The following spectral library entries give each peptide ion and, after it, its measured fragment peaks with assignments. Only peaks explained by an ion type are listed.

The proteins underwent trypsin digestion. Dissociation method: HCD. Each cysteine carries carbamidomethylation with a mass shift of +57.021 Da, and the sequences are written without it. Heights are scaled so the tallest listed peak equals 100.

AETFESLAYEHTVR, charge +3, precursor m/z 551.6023
'120.081': 100 [immonium F]
'136.076': 90 [immonium Y]
'173.092': 54 [a2]
'221.128': 51 [TF-CO internal]
'175.119': 38 [y1]
'201.087': 33 [b2]
'875.438': 31 [y7]
'173.128': 24 [SL-CO internal]
'201.123': 23 [SL internal]
'804.399': 22 [y6]
'249.123': 21 [TF internal]
'512.294': 19 [y4]
'185.128': 18 [LA internal]
'157.133': 18 [LA-CO internal]
'641.335': 14 [y5]
'183.113': 13 [SL-H2O internal]
'1075.552': 12 [y9]
'277.118': 10 [FE internal]
'375.234': 10 [y3]
'1204.592': 8 [y10]
'284.122': 7 [b3-H2O]
'158.092': 7 [y1-NH3]
'988.522': 7 [y8]
'272.161': 6 [SLA internal]
'267.108': 5 [EH internal]
Certainty: firm

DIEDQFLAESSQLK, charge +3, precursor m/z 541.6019
'120.081': 100 [immonium F]
'201.123': 56 [a2]
'129.102': 39 [y1-H2O]
'229.117': 12 [b2]
'147.112': 12 [y1]
'762.397': 11 [y7]
'355.125': 10 [EDQ-H2O internal]
'562.318': 9 [y5]
'130.086': 9 [y1-NH3]
'260.196': 7 [y2]
'373.134': 7 [EDQ internal]
'691.362': 7 [y6]
'475.292': 6 [y4]
'303.130': 4 [SSQ internal]
'358.161': 4 [b3]
'875.482': 4 [y8]
'748.310': 3 [b6]
Certainty: firm

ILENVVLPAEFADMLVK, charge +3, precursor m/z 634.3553
'199.180': 100 [a2]
'298.139': 93 [PAE internal]
'147.113': 88 [y1]
'343.161': 69 [ENV internal]
'246.181': 66 [y2]
'227.175': 61 [b2]
'456.244': 59 [LENV internal]
'357.176': 58 [LEN internal]
'569.328': 58 [b5]
'334.139': 58 [FAD internal]
'631.272': 47 [PAEFAD internal]
'229.154': 44 [y2-NH3]
'318.111': 43 [ADM internal]
'490.306': 38 [y4]
'676.368': 36 [y6]
'1023.514': 34 [y9]
'313.186': 34 [NVV internal]
'470.260': 33 [b4]
'952.480': 32 [y8]
'823.439': 30 [y7]
'605.331': 28 [y5]
'668.397': 28 [b6]
'325.150': 27 [ENV-H2O internal]
'359.266': 27 [y3]
'552.304': 26 [b5-NH3]
'360.156': 26 [DML internal]
'411.225': 23 [LPAE internal]
'1120.569': 23 [y10]
'541.333': 22 [a5]
'356.220': 19 [b3]
'431.197': 18 [ADML internal]
Certainty: firm

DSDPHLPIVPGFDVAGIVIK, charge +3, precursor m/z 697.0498
'552.203': 100 [b5]
'665.287': 98 [b6]
'417.175': 90 [PGFD internal]
'147.112': 65 [y1]
'242.149': 62 [AGI internal]
'348.202': 53 [PHL internal]
'260.196': 49 [y2]
'637.292': 46 [a6]
'524.209': 41 [a5]
'558.337': 39 [PHLPI internal]
'875.424': 35 [b8]
'600.406': 33 [y6]
'341.218': 33 [VAGI internal]
'359.265': 29 [y3]
'343.162': 26 [DVAG internal]
'1018.593': 26 [y10]
'529.370': 25 [y5]
'302.150': 22 [PGF internal]
'961.576': 21 [y9]
'814.507': 21 [y8]
'699.476': 21 [y7]
'516.243': 19 [PGFDV internal]
'762.333': 19 [b7]
'1115.648': 18 [y11]
'270.181': 18 [GIV internal]
'228.134': 15 [VAG internal]
Certainty: firm